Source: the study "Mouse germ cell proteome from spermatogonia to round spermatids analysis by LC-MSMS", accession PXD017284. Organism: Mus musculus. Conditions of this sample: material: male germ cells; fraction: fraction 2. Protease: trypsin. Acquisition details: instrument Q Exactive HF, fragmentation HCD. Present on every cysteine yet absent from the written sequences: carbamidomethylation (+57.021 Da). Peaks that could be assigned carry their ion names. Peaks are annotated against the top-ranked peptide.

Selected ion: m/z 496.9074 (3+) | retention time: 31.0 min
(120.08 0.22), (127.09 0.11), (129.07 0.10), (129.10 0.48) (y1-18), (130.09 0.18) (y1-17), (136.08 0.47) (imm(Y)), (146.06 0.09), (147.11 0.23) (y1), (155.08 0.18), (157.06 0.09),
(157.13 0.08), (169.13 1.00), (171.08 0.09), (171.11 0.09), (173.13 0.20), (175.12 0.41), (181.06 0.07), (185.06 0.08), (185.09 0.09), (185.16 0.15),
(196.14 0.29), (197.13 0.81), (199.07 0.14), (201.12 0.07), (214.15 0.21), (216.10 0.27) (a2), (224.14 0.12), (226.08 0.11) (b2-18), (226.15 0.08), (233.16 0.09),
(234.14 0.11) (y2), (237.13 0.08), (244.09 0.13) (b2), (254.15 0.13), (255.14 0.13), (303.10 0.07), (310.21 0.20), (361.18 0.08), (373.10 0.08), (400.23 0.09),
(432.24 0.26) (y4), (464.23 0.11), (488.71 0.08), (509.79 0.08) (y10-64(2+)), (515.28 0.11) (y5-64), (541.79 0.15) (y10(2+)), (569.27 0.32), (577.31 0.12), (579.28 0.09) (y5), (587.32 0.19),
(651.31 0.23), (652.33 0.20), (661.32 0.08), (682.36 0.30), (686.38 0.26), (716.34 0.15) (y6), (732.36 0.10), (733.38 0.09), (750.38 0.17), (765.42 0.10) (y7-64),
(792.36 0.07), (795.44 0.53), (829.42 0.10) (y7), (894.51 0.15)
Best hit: NEYGPVLHM[+15.9949]PTSK
Assignment confidence: near certain, 99%
Mods: oxidation on M9; Precursor error: -5.0 ppm; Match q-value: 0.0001; Precursor neutral mass: 1487.700 Da; Residues whose order the peaks leave open: N1-E2, G4-V6, P10-T11